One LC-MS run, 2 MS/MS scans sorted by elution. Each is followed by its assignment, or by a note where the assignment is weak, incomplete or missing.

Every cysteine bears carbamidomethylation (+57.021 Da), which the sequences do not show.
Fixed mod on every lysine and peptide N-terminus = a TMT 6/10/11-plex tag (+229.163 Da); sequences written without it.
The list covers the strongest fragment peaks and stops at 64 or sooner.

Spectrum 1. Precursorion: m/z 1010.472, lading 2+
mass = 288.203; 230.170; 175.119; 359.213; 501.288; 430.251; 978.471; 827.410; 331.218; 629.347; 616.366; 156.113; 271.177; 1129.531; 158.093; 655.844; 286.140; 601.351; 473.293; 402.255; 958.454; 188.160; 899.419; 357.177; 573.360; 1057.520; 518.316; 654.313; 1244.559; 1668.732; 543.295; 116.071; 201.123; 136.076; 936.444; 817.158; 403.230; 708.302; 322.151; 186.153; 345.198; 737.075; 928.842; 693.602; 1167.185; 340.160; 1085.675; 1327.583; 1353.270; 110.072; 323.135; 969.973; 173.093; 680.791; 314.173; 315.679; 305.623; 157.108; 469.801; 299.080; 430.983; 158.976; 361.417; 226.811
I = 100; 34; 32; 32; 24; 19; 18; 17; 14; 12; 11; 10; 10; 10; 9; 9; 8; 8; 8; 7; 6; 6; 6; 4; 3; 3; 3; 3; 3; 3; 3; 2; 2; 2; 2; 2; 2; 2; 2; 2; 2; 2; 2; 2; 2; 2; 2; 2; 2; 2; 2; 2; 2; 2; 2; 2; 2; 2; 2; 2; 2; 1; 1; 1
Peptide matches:
1. EAAQM(ox)DMVND(-h2o)GVEDLR (favoured)
2. EAAQM(ox)DMVNDGVE(-h2o)DLR (outside chance)
Too few site-determining ions to place the modification firmly.
Precursor neutral mass: 2018.929 Da
Annotation under the best match: 288.203: y2, 230.170: intact tag, 175.119: y1, 359.213: b1, 501.288: b3, 430.251: b2, 978.471: precursor-CH4SO++, 827.410: b6-CH4SO, 331.218: a1, 629.347: b4, 271.177: y2-NH3, 1129.531: y10, 158.093: y1-NH3, 286.140: internal GVE, 601.351: a4, 473.293: a3, 402.255: a2, 958.454: b7-CH4SO, 899.419: y8, 1057.520: b8-CH4SO, 1244.559: y11, 1668.732: b14-CH4SO, 403.230: y3, 157.108: y1-H2O

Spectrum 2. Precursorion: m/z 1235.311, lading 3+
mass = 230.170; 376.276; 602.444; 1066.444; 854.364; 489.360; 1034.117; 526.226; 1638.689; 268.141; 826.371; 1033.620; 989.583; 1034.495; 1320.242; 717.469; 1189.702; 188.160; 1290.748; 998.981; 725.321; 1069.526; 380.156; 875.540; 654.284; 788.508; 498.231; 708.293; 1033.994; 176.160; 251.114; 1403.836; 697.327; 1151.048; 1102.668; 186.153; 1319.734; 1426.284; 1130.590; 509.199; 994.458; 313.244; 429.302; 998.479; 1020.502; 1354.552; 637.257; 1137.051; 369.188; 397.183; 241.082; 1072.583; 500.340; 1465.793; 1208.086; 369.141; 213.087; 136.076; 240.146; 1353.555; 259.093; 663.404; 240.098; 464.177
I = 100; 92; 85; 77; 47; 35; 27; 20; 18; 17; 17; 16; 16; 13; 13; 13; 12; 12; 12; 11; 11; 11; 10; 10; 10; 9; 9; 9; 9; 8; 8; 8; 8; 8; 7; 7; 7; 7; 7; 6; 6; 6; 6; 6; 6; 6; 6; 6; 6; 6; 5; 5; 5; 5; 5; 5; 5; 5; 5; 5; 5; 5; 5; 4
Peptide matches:
1. EEQAEPDGTEVADKAAYLTSLNSADLLK plus a potassium ion in place of a proton (+37.956 Da), site not determined (probable)
Species: Mus musculus
Precursor neutral mass: 3702.911 Da
Annotation: 230.170: intact tag, 376.276: y1, 602.444: y3, 1066.444: b7, 854.364: b5, 489.360: y2, 1034.117: y15++ M+1, 1638.689: b13, 1033.620: y15++, 989.583: y7, 1034.495: b15++ M+1, 1320.242: y21++ M+1, 717.469: y4, 1189.702: y9, 1290.748: y10, 998.981: b14++ M+1, 725.321: b4, 1069.526: b16++, 875.540: y6, 788.508: y5, 708.293: b4-NH3, 1033.994: b15++, 1403.836: y11, 1151.048: b17++, 1102.668: y8, 1319.734: y21++, 429.302: internal KA, 998.479: b14++, 1354.552: b10 M+1, 500.340: internal KAA, 213.087: internal PD, 136.076: imm Y, 1353.555: b10, 663.404: internal KAAY

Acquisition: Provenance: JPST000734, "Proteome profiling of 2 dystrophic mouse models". Source species: Mus musculus. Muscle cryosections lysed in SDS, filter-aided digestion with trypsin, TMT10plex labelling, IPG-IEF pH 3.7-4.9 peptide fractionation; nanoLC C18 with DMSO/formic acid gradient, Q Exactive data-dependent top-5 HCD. Recorded for this sample: strain: C57BL/6 background; material: tibialis anterior muscle; health: mixed: healthy and Duchenne muscular dystrophy models; time: 80 weeks of age; multiplexed genotypes: wild type, mdx, mdx52 (3 mice each); fraction: IEF fraction 09. Digestion of the proteins employed trypsin. The fragmentation method was HCD, and the measurements were made on Q Exactive.